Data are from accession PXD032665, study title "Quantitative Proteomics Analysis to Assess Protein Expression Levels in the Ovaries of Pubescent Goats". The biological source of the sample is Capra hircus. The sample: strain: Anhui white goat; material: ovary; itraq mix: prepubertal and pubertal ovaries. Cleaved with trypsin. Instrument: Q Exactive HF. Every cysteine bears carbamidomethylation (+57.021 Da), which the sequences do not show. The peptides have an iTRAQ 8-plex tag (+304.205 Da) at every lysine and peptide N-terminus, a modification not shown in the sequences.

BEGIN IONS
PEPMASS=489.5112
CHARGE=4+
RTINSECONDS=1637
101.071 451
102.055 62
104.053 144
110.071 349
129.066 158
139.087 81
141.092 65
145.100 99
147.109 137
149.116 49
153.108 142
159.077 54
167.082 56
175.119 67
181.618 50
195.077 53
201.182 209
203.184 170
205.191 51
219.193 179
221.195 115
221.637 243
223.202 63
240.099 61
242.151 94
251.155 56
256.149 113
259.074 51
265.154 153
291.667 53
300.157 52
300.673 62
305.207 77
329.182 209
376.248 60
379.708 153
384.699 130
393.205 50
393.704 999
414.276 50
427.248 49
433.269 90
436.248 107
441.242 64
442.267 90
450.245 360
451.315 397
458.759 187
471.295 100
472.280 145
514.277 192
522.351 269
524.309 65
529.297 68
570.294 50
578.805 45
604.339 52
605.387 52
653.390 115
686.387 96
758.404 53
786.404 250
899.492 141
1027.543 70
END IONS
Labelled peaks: 451.315 is y1 +K | 522.351 is y2 +A | 653.390 is y3 +M | 442.267 is b1 +H | 221.637 is b1++ | 529.297 is b2 +S | 265.154 is b2++ | 300.673 is b3++ +A | 329.182 is b4++ +G | 786.404 is b5 +E | 393.704 is b5++ | 899.492 is b6 +L | 450.245 is b6++ | 1027.543 is b7 +Q | 514.277 is b7++ | 256.149 is b2-H2O++ | 291.667 is b3-H2O++ | 384.699 is b5-H2O++ | 441.242 is b6-H2O++ | 414.276 is a1 | 758.404 is a5 | 129.066 is internal AG | 159.077 is internal SA | 242.151 is internal LQ | 101.071 is imm. Q | 102.055 is imm. E | 104.053 is imm. M | 110.071 is imm. H
Sequence: HSAGELQQM(+15.99)MAK
Chance of being right: 95%
Modifications: oxidation on M9
Molecular formula: C68[13C]14H139N23[15N]2O25S2
Monoisotopic mass: 1954.0226 Da
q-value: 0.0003
Species: Capra hircus
Order taken from the database: Q8-M9